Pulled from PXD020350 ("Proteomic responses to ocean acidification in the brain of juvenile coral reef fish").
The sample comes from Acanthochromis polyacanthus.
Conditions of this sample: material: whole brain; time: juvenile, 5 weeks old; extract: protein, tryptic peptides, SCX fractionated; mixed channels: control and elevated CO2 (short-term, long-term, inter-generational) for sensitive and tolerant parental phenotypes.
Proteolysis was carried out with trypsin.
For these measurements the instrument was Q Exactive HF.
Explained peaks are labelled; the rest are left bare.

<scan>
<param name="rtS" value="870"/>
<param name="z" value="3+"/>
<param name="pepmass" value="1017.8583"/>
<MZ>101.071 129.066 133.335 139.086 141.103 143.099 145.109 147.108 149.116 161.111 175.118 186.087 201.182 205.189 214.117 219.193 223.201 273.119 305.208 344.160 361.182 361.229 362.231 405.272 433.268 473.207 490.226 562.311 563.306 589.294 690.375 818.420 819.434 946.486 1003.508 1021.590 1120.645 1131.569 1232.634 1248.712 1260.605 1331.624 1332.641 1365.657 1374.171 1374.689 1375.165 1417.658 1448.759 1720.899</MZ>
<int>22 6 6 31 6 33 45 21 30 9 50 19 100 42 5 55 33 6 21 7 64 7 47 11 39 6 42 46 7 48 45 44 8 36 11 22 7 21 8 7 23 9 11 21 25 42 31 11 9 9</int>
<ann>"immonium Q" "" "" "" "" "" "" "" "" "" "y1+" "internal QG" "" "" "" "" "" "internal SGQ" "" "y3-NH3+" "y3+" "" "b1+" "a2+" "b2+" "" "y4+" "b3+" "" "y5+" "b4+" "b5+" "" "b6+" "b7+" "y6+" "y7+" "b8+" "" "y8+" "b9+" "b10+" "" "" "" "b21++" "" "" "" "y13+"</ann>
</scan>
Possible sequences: {"[+304.2054]-GAEQQQGQEASGQAEQVK[+304.2054]VEGER": "99%"}
Monoisotopic mass: 3050.5478 Da
Mass error: +1.7 ppm
Bonds covered: 18 of 22
Source protein: Heteroous nuclear ribonucleoprotein U like 1 (A0A3Q1F379)
Protein positions: 99-121
Organism: Acanthochromis polyacanthus
Observed mass: 3050.553 Da
Residues whose order the peaks leave open: S11-E15